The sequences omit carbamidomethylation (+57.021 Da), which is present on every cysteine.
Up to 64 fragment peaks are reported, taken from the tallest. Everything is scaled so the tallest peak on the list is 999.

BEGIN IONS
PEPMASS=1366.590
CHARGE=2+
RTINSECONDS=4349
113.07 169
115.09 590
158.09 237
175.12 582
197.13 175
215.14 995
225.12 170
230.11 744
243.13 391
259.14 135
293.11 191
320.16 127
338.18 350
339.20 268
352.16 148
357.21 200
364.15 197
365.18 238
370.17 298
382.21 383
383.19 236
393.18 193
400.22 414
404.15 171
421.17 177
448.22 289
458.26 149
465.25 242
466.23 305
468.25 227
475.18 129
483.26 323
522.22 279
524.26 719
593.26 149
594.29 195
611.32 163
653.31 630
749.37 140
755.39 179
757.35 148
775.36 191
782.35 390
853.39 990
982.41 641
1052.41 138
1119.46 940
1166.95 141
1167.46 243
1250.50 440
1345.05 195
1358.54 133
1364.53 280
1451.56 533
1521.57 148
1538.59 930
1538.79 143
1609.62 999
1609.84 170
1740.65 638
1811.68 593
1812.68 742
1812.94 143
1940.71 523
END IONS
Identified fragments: 215.14 a2 | 853.39 y6 | 524.26 y3 | 653.31 y4 | 175.12 y1 | 243.13 b2 | 782.35 y5 | 382.21 b3-NH3 | 338.18 y2 | 483.26 b4-NH3 | 158.09 y1-NH3 | 364.15 internal-YEA | 775.36 b6-NH3 | 225.12 b2-H2O | 611.32 b5-H2O
Sequence: EIRTQ[Deamidated]YEAMASSNMHEAEEWYR [75%] / EIR[Deamidated]TQYEAMASSNMHEAEEWYR [10%] / none of these [15%]
Protein: Glial fibrillary acidic protein (GFAP, P14136); Position in protein: 237-258; Observed mass: 2731.165 Da

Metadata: The material is from Homo sapiens. The digestion used trypsin. The data were collected using HCD fragmentation.